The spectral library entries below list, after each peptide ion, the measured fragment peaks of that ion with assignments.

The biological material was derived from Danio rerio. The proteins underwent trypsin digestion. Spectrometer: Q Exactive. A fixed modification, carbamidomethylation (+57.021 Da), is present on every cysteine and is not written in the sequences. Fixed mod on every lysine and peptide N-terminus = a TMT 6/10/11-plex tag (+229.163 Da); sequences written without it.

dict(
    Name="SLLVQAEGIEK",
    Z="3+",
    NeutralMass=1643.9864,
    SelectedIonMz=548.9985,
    peaks=[(101.072, 14, "Q immonium"), (102.056, 4, "E immonium"), (120.081, 5), (143.118, 6), (175.120, 6), (207.386, 4), (230.170, 49, "whole tag"), (247.197, 4), (248.181, 7), (301.243, 5), (317.202, 15, "b1"), (329.238, 7), (376.276, 49, "y1"), (402.293, 5, "a2"), (421.272, 5), (430.287, 49, "b2"), (457.297, 6), (487.309, 6, "y2-H2O"), (505.319, 55, "y2"), (515.376, 7, "a3"), (540.337, 4), (543.371, 100, "b3"), (618.404, 5, "y3"), (642.440, 38, "b4"), (675.424, 26, "y4"), (770.496, 6, "b5")]
)
ID confidence: 99%